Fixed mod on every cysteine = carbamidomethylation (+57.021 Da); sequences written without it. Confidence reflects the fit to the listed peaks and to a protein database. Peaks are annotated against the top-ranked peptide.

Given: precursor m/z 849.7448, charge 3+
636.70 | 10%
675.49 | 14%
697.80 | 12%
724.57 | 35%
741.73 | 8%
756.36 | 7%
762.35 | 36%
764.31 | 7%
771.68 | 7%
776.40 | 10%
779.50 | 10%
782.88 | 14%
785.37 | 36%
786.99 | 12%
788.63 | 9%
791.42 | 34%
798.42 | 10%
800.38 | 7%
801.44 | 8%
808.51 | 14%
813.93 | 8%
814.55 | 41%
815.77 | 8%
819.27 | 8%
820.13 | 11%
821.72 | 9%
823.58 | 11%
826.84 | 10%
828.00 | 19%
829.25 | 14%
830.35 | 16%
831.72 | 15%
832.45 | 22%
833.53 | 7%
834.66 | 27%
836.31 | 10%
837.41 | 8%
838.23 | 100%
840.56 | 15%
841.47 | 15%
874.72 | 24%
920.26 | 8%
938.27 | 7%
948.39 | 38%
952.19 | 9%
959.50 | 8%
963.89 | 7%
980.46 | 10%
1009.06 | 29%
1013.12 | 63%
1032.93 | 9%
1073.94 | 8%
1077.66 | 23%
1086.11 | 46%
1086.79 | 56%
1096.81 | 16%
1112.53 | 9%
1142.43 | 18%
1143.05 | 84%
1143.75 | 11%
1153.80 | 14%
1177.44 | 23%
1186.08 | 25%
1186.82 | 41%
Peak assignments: none
Peptide call: unidentified
Precursor neutral mass: 2546.213 Da

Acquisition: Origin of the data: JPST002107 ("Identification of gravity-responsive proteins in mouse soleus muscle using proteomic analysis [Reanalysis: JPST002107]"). The origin of the sample is Mus musculus. Digested with trypsin. Fragmentation was carried out by CID, with LTQ Orbitrap Elite as the instrument. Expect fragment mass errors of up to 0.5 m/z.